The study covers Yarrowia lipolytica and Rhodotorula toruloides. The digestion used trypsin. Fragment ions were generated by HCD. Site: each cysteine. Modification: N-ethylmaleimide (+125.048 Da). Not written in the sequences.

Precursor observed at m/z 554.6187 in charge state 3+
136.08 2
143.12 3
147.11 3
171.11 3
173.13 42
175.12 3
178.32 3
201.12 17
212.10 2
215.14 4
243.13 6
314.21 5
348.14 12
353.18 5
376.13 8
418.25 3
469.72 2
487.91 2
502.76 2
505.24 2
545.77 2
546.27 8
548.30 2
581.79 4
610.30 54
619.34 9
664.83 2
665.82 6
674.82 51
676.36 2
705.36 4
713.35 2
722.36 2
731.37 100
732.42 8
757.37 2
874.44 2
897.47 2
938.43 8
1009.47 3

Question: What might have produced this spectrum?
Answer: SILEGASALDTADSRR
Assignment confidence: very high, 99%
Other contenders: none

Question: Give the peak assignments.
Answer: 175.12 [y1], 418.25 [y3], 705.36 [y6], 353.18 [y6²⁺], 502.76 [y9²⁺], 546.27 [y10²⁺], 581.79 [y11²⁺], 610.30 [y12²⁺], 674.82 [y13²⁺], 731.37 [y14²⁺], 487.91 [y14³⁺], 201.12 [b2], 314.21 [b3], 665.82 [y13-H2O²⁺], 722.36 [y14-H2O²⁺], 173.13 [a2], 215.14 [int LE-CO], 243.13 [int LE]